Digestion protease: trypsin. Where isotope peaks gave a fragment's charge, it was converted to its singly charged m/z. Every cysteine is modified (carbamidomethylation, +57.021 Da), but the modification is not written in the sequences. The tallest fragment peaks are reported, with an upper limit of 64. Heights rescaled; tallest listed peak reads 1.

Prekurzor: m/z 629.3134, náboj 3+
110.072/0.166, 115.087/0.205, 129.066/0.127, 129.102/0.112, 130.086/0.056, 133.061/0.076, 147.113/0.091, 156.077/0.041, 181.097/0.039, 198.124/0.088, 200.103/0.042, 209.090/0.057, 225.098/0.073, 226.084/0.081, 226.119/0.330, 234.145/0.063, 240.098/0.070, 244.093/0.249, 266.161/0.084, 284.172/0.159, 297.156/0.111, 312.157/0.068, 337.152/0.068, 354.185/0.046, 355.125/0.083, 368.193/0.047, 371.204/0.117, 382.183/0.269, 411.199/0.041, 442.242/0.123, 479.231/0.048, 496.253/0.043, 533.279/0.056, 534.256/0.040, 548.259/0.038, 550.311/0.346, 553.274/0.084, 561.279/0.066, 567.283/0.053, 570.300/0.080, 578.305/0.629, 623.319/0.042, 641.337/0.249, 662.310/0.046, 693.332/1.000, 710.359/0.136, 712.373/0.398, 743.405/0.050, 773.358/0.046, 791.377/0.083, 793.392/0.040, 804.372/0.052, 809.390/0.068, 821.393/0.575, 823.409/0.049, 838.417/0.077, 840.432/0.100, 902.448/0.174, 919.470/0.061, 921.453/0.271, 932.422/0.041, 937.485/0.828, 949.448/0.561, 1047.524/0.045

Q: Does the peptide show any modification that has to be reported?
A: Yes, report cyclisation to pyroglutamate on the N-terminus.

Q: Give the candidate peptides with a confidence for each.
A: [Gln->pyro-Glu]-QNRPVDQQPQAAQASHK
ID confidence: almost certain, 99%

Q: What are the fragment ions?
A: H immonium 110.072 | y1-H2O 129.102 | y1-NH3 130.086 | y1 147.113 | int(QP-CO) 198.124 | int(QA) 200.103 | int(SH) 225.098 | b2 226.084 | int(QP) 226.119 | int(DQ) 244.093 | y2-H2O 266.161 | y2 284.172 | int(PQA) 297.156 | int(PVD) 312.157 | a3 354.185 | int(PQAA) 368.193 | y3 371.204 | b3 382.183 | b7^2+ 411.199 | y4 442.242 | b4 479.231 | int(PQAAQ) 496.253 | y10^2+ 533.279 | a5 550.311 | y5-NH3 553.274 | b5-NH3 561.279 | y5 570.300 | b5 578.305 | y6 641.337 | b6 693.332 | y7 712.373 | a7 793.392 | b7 821.393 | y8-NH3 823.409 | y8 840.432 | y9-H2O 919.470 | a8 921.453 | b8-NH3 932.422 | y9 937.485 | b8 949.448 | y10-H2O 1047.524

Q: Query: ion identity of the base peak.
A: For m/z 693.332, the assignment is b6: the first 6 residues (QNRPVD), charge 1+.

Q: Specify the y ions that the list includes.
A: y1, y2, y3, y4, y5, y6, y7, y8, y9 and y10.